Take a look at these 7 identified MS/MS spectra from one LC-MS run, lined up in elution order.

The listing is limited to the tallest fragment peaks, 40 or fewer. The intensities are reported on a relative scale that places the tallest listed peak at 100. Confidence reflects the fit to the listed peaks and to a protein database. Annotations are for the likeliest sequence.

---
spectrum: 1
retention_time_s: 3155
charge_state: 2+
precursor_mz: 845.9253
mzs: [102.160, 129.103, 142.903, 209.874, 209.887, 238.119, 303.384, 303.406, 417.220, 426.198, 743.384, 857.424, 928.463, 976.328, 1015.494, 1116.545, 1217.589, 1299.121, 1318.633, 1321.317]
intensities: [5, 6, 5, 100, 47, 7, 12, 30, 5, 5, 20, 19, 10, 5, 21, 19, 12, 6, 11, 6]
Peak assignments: 417.220 y3; 743.384 y6; 857.424 y7; 928.463 y8; 1015.494 y9; 1116.545 y10; 1217.589 y11; 1318.633 y12
Shortlist: {"ISATTTTSANPTQQNR": "near certain"}

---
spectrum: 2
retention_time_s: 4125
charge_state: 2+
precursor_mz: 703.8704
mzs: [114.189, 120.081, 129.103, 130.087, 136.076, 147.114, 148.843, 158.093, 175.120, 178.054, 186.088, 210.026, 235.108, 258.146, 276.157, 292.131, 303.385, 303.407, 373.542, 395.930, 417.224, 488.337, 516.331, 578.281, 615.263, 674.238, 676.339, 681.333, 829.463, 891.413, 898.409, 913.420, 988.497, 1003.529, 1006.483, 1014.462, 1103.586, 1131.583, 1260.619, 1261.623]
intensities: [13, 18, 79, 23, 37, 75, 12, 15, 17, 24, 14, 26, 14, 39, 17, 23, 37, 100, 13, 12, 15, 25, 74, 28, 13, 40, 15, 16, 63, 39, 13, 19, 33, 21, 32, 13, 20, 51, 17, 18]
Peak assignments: 120.081 imm(F); 129.103 y1-H2O; 130.087 y1-NH3; 147.114 y1; 258.146 y2-H2O; 276.157 y2; 488.337 a4; 516.331 b4; 578.281 y5; 829.463 b7; 891.413 y8; 1003.529 b9; 1103.586 a10; 1131.583 b10; 1260.619 b11; 1261.623 b11 iso1
Shortlist: {"RFIVPTDSSQEK": "very likely"}

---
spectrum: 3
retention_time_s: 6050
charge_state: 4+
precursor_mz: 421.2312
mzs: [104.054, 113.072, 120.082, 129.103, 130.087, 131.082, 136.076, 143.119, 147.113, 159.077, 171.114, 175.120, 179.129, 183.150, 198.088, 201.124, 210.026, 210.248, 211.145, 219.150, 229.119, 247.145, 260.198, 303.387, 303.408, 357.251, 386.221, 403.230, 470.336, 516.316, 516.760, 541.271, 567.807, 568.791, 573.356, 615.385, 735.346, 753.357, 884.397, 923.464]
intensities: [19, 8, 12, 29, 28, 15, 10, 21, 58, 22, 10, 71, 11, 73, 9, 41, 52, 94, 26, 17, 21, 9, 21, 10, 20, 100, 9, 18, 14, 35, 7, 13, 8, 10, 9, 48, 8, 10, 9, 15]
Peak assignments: 104.054 imm(M); 129.103 y1-H2O; 130.087 y1-NH3; 131.082 a2; 147.113 y1; 159.077 b2; 179.129 y3²⁺; 198.088 b3-H2O; 260.198 y2; 357.251 y3; 470.336 y4; 541.271 b11²⁺
Shortlist: {"ASGLDKHGLDSMLPIK": "very likely"}

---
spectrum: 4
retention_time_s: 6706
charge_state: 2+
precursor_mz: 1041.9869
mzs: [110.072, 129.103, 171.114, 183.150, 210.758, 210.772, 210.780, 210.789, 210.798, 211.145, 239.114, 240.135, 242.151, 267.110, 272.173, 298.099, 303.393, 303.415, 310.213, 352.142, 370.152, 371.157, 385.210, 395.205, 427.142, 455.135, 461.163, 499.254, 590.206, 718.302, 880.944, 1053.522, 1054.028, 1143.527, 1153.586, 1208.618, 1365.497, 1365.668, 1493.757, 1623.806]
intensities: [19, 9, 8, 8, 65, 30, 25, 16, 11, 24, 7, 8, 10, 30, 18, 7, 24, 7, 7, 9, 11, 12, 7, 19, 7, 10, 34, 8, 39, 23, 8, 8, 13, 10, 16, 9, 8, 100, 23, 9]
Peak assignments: 110.072 imm(H); 272.173 y2; 395.205 internal-HEK; 427.142 internal-C(cam)HE; 461.163 b3; 590.206 b4; 718.302 b5; 1153.586 y9; 1365.668 y11; 1493.757 y12
Shortlist: {"YC(cam)HEKPDLMNYFNVPR": "very likely"}

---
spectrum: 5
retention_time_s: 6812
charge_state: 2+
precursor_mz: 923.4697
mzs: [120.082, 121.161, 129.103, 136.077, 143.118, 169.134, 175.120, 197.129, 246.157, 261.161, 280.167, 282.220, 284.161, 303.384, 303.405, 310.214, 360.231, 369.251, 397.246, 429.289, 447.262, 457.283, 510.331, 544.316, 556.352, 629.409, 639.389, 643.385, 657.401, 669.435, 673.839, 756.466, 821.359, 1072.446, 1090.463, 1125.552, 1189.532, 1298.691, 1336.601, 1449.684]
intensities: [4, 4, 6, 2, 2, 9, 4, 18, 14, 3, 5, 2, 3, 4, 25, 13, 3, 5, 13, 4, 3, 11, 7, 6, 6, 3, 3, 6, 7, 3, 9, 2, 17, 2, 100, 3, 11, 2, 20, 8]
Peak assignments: 120.082 imm(F); 169.134 internal-PV-CO; 175.120 y1; 197.129 internal-PV; 246.157 y2; 261.161 internal-IF; 280.167 b3-H2O; 284.161 internal-SPV; 310.214 internal-PVI; 360.231 internal-VIF; 369.251 a4; 397.246 b4; 457.283 internal-PVIF; 510.331 b5; 556.352 internal-PVIFV; 629.409 a6; 639.389 b6-H2O; 657.401 b6; 756.466 b7; 821.359 y8; 1072.446 y11-H2O; 1090.463 y11; 1189.532 y12; 1336.601 y13; 1449.684 y14
Shortlist: {"LSPVIFVPGDGGSQMDAR": "very likely"}

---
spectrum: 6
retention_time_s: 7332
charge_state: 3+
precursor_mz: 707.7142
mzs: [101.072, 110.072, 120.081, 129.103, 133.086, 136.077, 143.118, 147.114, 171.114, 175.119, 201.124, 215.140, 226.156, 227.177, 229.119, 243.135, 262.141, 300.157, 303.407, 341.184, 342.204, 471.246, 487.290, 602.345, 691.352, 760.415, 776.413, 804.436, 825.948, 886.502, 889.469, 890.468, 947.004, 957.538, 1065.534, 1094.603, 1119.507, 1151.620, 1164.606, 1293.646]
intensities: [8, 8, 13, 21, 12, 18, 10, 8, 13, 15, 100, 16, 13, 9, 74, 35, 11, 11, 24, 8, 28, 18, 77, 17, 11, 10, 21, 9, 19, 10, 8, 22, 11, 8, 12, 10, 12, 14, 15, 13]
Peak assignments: 101.072 imm(Q); 110.072 imm(H); 129.103 y1-H2O; 143.118 internal-VA-CO; 147.114 y1; 171.114 internal-VA; 201.124 a2; 215.140 internal-TL; 226.156 internal-PK; 227.177 internal-LL; 229.119 b2; 243.135 internal-LE; 262.141 y2; 300.157 internal-EVA; 341.184 internal-PKD; 342.204 b3; 471.246 b4; 487.290 y4; 776.413 y15²⁺; 825.948 y16²⁺; 886.502 y8; 890.468 y17²⁺; 947.004 y18²⁺; 957.538 y9; 1094.603 y10; 1151.620 y11
Shortlist: {"DLLEVADTLGHATQAVPKDK": "near certain"}

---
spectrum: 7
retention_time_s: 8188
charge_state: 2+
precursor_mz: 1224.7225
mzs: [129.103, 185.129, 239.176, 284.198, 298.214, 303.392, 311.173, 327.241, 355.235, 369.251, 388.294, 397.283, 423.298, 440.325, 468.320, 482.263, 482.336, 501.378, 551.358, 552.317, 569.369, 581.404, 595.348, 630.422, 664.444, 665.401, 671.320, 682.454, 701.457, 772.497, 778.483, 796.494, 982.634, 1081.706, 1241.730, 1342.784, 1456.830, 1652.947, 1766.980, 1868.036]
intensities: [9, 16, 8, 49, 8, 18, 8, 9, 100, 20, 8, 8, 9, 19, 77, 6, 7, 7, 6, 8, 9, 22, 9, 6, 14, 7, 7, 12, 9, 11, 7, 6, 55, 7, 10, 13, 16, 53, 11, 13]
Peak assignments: 129.103 y1-H2O; 185.129 b2; 284.198 b3; 298.214 internal-AII; 311.173 internal-NPV; 327.241 a4; 355.235 b4; 388.294 y3; 397.283 internal-LVAI; 440.325 a5; 468.320 b5; 482.263 internal-PIAAE; 501.378 y4; 581.404 b6; 595.348 internal-PIAAEI; 630.422 y5; 664.444 b7-H2O; 671.320 internal-PVNTC(cam)V; 682.454 b7; 701.457 y6; 772.497 y7; 778.483 b8-H2O; 796.494 b8; 982.634 y9; 1081.706 y10; 1241.730 y11; 1342.784 y12; 1456.830 y13; 1652.947 y15; 1766.980 y16; 1868.036 y17
Shortlist: {"ALVAIITNPVNTC(cam)VPIAAEILKK": "near certain"}

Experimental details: Origin (species): Drosophila melanogaster. The sample was digested using trypsin. Peptide fragmentation: HCD.